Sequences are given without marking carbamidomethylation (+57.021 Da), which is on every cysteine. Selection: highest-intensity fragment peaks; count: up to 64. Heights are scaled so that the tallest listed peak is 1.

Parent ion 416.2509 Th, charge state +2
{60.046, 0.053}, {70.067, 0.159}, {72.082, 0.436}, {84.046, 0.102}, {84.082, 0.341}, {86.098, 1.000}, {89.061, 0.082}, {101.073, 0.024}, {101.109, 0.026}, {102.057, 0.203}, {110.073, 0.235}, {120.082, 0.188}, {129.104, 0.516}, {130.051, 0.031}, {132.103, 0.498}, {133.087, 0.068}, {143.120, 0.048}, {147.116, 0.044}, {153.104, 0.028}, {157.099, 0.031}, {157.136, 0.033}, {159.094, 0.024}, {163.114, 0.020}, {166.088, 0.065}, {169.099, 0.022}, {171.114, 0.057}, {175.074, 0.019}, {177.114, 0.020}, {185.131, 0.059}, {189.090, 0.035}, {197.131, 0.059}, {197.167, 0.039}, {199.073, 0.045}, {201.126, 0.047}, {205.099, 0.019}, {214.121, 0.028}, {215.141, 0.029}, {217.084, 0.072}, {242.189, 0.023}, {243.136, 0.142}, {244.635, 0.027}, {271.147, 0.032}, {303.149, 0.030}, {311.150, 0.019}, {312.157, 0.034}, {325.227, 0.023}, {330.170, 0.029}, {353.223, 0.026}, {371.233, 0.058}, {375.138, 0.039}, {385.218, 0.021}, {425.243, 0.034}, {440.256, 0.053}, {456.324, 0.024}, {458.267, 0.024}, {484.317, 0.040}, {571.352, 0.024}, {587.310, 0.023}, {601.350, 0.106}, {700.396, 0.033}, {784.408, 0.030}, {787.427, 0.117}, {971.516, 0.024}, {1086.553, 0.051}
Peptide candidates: {"KIEISEL": "confident, 99%"}
Modified residues: none
Elemental formula: C37H66N8O13
Monoisotopic mass: 830.4749 Da
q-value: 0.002
Neutral mass: 830.487 Da
Matched peaks:
{60.046, 0.053} = immonium S, {70.067, 0.159} = ?, {72.082, 0.436} = ?, {84.046, 0.102} = immonium E-H2O, {84.082, 0.341} = immonium K-NH3, {86.098, 1.000} = immonium L/I, {89.061, 0.082} = ?, {101.073, 0.024} = ?, {101.109, 0.026} = a1, {102.057, 0.203} = immonium E, {110.073, 0.235} = ?, {120.082, 0.188} = ?, {129.104, 0.516} = ?, {130.051, 0.031} = ?, {132.103, 0.498} = y1, {133.087, 0.068} = ?, {143.120, 0.048} = ?, {147.116, 0.044} = ?, {153.104, 0.028} = ?, {157.099, 0.031} = ?, {157.136, 0.033} = ?, {159.094, 0.024} = ?, {163.114, 0.020} = ?, {166.088, 0.065} = ?, {169.099, 0.022} = ?, {171.114, 0.057} = ?, {175.074, 0.019} = ?, {177.114, 0.020} = ?, {185.131, 0.059} = ?, {189.090, 0.035} = ?, {197.131, 0.059} = ?, {197.167, 0.039} = ?, {199.073, 0.045} = ?, {201.126, 0.047} = ?, {205.099, 0.019} = ?, {214.121, 0.028} = ?, {215.141, 0.029} = ?, {217.084, 0.072} = ?, {242.189, 0.023} = b2, {243.136, 0.142} = y2-H2O, {244.635, 0.027} = ?, {271.147, 0.032} = ?, {303.149, 0.030} = ?, {311.150, 0.019} = ?, {312.157, 0.034} = ?, {325.227, 0.023} = ?, {330.170, 0.029} = y3-H2O, {353.223, 0.026} = b3-H2O, {371.233, 0.058} = b3, {375.138, 0.039} = ?, {385.218, 0.021} = ?, {425.243, 0.034} = ?, {440.256, 0.053} = ?, {456.324, 0.024} = a4, {458.267, 0.024} = ?, {484.317, 0.040} = b4, {571.352, 0.024} = b5, {587.310, 0.023} = ?, {601.350, 0.106} = ?, {700.396, 0.033} = b6, {784.408, 0.030} = ?, {787.427, 0.117} = ?, {971.516, 0.024} = ?, {1086.553, 0.051} = ?

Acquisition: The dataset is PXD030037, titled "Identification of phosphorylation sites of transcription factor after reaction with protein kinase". Sample species: Malus domestica. The sample was digested using chymotrypsin. Run on Q Exactive.